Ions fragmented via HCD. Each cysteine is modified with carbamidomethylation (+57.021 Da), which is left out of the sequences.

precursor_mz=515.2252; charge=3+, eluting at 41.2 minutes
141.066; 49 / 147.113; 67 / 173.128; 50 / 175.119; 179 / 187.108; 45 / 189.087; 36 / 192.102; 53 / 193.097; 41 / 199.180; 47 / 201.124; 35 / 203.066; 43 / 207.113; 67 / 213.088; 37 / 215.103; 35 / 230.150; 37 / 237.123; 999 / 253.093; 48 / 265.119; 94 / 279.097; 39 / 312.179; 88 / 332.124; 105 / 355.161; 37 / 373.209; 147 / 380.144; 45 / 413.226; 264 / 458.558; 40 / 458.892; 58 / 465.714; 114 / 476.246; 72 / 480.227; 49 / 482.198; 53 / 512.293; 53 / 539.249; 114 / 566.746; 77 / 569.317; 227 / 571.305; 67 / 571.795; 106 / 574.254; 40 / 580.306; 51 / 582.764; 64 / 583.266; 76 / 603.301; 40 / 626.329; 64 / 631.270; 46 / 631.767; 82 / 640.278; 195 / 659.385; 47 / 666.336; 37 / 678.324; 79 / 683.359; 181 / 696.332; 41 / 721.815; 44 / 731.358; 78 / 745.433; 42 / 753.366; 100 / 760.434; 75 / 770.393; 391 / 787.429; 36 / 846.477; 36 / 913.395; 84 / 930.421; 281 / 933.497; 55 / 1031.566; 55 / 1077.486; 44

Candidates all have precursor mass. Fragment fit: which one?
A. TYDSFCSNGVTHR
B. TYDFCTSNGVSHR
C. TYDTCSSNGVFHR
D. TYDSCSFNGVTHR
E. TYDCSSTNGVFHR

Answer A: TYDSFCSNGVTHR. b and y ions with a match: 17 for A, 7 for B, 7 for C, 14 for D and 7 for E.

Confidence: 99%
Ions assigned:
237.12	a2
770.39	y7
930.42	y8
413.23	y3
569.32	y5
640.28	y11 2+
683.36	y6
175.12	y1
465.71	y8 2+
539.25	y9 2+
753.37	y7-NH3
265.12	b2
312.18	y2
913.40	y8-NH3
631.77	y11-NH3 2+
583.27	y10 2+ isotope
207.11	y3 2+
582.76	y10 2+
512.29	y4
173.13	int VT-CO
631.27	y11-H2O 2+
380.14	b3
721.82	y12 2+
1077.49	y9
203.07	int DS
574.25	y10-NH3 2+
279.10	int YD
666.34	y6-NH3
201.12	int VT